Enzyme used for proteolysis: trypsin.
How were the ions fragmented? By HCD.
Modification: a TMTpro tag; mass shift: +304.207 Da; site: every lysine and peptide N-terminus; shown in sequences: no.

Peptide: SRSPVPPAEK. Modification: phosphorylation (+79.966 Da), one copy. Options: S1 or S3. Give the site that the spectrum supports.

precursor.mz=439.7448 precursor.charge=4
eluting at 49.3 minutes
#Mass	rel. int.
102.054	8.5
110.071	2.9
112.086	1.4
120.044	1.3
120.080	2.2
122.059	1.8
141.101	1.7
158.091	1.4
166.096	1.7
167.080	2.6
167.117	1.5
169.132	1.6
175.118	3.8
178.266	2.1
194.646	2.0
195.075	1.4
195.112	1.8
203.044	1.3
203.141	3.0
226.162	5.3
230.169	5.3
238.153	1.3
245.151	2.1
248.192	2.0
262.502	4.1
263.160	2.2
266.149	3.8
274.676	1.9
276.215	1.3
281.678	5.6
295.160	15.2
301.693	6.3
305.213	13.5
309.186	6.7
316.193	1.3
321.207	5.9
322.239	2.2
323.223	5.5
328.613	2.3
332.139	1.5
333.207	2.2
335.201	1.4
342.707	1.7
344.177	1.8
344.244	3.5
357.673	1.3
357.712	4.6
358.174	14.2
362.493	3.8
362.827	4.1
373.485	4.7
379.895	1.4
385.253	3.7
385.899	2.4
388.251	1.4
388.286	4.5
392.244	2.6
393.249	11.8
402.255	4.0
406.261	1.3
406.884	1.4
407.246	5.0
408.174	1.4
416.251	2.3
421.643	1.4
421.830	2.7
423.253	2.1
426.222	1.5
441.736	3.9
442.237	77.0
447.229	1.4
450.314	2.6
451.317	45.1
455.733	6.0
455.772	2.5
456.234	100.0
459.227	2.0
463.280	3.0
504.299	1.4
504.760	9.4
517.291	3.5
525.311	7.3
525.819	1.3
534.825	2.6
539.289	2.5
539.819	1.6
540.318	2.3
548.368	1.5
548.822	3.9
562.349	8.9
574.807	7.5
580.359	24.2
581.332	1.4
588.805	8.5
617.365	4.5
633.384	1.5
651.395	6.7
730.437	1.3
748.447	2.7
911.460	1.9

b2(2+) at 274.676 and b1 at 392.244 can be explained by S3 but not by S1. The peptide is SRS[Phospho]PVPPAEK, with the modification on S3.

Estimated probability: 98%
Assigned peaks:
102.054	imm(E)
112.086	imm(R-17)
167.117	internal PP-28
195.112	internal PP
226.162	y1(2+)
266.149	internal PPA
274.676	b2(2+)
281.678	y2-18(2+)
305.213	cleaved tag
309.186	b3-98(2+)
357.712	b4-98(2+)
358.174	b3(2+)
392.244	b1
407.246	b5-98(2+)
423.253	y5(2+)
447.229	b5-18(2+)
451.317	y1
455.772	b6-98(2+)
456.234	b5(2+)
504.299	b7-98(2+)
504.760	b6(2+)
539.819	b8-98(2+)
562.349	y2-18
580.359	y2
588.805	b8(2+)
617.365	b3-98
633.384	y3-18
651.395	y3
730.437	y4-18
748.447	y4
911.460	b5